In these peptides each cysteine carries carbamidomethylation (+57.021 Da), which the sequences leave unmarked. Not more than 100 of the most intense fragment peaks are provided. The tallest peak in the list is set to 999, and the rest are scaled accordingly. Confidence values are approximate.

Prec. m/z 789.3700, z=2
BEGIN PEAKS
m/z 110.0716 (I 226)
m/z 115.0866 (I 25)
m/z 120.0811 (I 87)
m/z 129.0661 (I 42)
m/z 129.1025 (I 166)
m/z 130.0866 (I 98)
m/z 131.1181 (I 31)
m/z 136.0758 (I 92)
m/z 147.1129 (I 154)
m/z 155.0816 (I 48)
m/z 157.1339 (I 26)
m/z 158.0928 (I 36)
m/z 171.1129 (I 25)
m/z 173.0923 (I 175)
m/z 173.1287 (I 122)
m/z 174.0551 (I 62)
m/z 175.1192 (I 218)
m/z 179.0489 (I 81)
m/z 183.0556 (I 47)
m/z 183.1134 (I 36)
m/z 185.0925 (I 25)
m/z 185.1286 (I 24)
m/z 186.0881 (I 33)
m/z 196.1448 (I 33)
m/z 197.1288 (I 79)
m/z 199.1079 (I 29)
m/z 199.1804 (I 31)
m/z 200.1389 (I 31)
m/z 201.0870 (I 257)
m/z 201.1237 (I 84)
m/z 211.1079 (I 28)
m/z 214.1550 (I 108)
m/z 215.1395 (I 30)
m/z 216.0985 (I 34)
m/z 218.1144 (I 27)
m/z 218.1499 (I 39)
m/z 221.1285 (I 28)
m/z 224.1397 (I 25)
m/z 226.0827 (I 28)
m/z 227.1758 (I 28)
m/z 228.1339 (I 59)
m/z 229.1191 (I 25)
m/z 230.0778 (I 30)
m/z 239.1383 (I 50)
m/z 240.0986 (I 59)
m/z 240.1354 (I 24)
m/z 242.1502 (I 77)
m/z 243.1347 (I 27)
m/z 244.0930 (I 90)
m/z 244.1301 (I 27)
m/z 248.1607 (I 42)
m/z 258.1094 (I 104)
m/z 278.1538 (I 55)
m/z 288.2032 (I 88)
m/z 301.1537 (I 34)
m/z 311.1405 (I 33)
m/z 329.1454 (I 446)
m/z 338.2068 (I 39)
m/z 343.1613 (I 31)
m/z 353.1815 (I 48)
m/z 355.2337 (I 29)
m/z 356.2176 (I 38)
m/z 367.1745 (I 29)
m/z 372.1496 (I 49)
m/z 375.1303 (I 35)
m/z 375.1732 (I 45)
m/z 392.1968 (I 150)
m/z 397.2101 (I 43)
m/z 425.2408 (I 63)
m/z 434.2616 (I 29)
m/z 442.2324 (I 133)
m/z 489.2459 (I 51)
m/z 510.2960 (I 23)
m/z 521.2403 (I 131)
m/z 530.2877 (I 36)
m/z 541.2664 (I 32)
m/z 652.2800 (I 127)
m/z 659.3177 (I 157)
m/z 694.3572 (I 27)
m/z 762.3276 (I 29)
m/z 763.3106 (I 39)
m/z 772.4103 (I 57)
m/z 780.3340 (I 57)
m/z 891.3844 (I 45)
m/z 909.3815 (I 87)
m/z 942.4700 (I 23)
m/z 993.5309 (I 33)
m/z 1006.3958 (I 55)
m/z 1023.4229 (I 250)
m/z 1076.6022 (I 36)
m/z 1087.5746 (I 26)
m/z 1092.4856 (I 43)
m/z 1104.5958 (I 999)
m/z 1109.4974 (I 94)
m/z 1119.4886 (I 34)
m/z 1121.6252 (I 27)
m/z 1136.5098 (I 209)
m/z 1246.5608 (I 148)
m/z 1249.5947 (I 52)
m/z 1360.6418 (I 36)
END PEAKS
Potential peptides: {"AEQLLNEQMENMK": "very high"}
Mods: none; Calculated mass: 1576.7225 Da; Mass error: +1.8 ppm; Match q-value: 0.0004; Residues the ladder does not order: A1-E2
Annotation:
mz,ion
147.1129,y1
278.1538,y2
392.1968,y3
521.2403,y4
652.2800,y5
780.3340,y6
909.3815,y7
1023.4229,y8
1136.5098,y9
1249.5947,y10
201.0870,b2
329.1454,b3
442.2324,b4
129.1025,y1-H2O
130.0866,y1-NH3
375.1732,y3-NH3
762.3276,y6-H2O
763.3106,y6-NH3
1006.3958,y8-NH3
1119.4886,y9-NH3
173.0923,a2
301.1537,a3
355.2337,internal-QLL
372.1496,internal-NEQ

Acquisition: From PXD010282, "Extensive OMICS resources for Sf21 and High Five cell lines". Organisms in this study: Spodoptera frugiperda and Trichoplusia ni. Peptides were generated by digestion with trypsin. The peak lists were processed by MaxQuant, which moves fragments of known charge to their 1+ m/z.